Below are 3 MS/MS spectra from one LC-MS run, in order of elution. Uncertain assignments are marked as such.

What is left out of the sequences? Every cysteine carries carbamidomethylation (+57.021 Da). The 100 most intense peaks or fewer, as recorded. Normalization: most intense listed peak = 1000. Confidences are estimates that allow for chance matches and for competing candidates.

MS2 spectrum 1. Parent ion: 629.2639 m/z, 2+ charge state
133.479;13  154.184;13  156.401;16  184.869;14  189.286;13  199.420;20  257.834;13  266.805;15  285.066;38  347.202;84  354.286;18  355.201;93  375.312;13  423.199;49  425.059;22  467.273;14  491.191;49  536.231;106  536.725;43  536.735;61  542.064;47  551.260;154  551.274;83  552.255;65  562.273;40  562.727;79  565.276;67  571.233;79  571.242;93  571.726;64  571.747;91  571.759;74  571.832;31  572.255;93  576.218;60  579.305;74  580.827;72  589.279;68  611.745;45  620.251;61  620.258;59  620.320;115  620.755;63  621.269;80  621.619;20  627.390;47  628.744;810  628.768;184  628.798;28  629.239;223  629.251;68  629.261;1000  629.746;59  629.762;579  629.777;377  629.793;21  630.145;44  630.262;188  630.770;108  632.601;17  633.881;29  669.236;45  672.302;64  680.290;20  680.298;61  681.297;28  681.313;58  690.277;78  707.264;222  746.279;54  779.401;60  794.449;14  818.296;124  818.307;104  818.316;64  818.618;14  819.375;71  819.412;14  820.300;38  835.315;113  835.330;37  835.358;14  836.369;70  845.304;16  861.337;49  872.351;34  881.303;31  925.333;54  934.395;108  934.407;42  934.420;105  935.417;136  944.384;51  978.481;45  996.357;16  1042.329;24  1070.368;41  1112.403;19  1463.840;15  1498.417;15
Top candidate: DAHVQESY[Phospho]TK
Certainty: 0.99
Elemental formula: C50H77N14O22P | Precursor error: +4.6 ppm | Bond coverage: 7 of 9 | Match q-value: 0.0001
Peaks accounted for: 423.199: b4; 491.191: y3; 536.231: y8 2+; 536.735: y8 2+ M+1; 551.260: b5; 571.759: y9 2+; 620.258: precursor-H2O 2+; 620.755: precursor-NH3 2+; 629.261: precursor 2+; 629.762: precursor 2+ M+1; 680.298: b6; 681.297: b6 M+1; 707.264: y5; 818.296: y6-NH3; 835.330: y6; 934.395: y7

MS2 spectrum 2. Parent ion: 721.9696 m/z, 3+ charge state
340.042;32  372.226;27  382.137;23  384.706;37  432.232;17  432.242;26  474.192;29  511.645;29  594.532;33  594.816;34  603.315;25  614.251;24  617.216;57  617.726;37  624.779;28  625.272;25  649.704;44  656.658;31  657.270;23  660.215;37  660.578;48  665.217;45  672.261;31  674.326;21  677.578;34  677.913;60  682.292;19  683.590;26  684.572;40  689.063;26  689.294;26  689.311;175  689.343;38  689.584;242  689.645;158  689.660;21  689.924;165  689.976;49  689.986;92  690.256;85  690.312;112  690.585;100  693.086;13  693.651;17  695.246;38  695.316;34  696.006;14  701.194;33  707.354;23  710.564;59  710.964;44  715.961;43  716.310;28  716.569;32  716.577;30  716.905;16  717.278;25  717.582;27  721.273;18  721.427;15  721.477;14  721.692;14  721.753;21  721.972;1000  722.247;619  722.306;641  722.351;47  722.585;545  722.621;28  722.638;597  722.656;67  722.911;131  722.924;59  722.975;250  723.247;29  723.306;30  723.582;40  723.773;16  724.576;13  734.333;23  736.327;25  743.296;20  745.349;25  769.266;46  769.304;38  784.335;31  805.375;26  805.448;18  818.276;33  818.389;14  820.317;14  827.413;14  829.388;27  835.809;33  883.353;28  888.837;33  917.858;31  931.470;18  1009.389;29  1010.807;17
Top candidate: RSRPTS[Phospho]EGS[Phospho]DIESTEPQK
Certainty: 0.25
Other possibilities: RS[Phospho]RPTSEGS[Phospho]DIESTEPQK, probability 0.25; RS[Phospho]RPTS[Phospho]EGSDIESTEPQK, probability 0.15; RSRPT[Phospho]SEGS[Phospho]DIESTEPQK, probability 0.10; something else, probability 0.25
Peaks accounted for under the best match: 372.226: y3; 617.216: b10 2+; 624.779: b11-H3PO4 2+; 689.294: b12-H3PO4 2+; 689.311: precursor-H3PO4 3+; 689.343: y6; 689.645: precursor-H3PO4 3+ M+1; 689.976: precursor-H3PO4 3+ M+2; 690.312: precursor-H3PO4 3+ M+3; 715.961: precursor-H2O 3+; 721.972: precursor 3+; 722.306: precursor 3+ M+1; 818.389: y7; 931.470: y8; 1009.389: b17 2+

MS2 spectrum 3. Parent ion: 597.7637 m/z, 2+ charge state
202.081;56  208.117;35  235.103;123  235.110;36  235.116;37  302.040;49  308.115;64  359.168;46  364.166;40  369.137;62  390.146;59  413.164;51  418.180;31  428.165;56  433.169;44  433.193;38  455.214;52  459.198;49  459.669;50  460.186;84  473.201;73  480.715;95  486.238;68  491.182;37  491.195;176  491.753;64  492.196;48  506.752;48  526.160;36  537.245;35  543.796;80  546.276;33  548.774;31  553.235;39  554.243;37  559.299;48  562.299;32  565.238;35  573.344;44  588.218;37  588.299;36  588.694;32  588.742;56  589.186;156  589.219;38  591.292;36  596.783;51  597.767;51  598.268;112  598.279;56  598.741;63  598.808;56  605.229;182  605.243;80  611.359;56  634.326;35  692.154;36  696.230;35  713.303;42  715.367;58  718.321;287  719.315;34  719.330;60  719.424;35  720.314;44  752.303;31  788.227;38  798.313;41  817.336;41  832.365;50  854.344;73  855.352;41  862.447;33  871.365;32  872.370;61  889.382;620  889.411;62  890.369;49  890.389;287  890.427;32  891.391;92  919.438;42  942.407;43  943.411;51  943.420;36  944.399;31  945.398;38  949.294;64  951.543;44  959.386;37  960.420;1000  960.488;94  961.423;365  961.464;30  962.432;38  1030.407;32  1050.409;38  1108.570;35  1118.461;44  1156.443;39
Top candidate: SFAGNLNTY[Phospho]K
Certainty: 0.99
Elemental formula: C50H76N13O19P | Precursor error: +0.9 ppm | Bond coverage: 7 of 9 | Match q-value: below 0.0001
Peaks accounted for: 235.110: b2; 390.146: y2; 459.198: b5-H2O; 460.186: b5-NH3; 480.715: y8 2+; 491.195: y3; 492.196: y3 M+1; 548.774: precursor-H3PO4 2+; 588.218: y4-NH3; 597.767: precursor 2+; 605.229: y4; 718.321: y5; 719.330: y5 M+1; 832.365: y6; 871.365: y7-H2O; 872.370: y7-NH3; 889.382: y7; 890.389: y7 M+1; 891.391: y7 M+2; 942.407: y8-H2O; 943.411: y8-NH3; 960.420: y8; 961.423: y8 M+1; 962.432: y8 M+2; 1030.407: b9-H2O

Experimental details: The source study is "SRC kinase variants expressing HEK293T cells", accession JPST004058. Sampled organism(s): Homo sapiens. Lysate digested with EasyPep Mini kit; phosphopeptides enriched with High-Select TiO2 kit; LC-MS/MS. Experimental condition: strain: HEK293T; material: cell lysate; extract: TiO2 phosphopeptide enrichment. Protein digestion was performed with trypsin.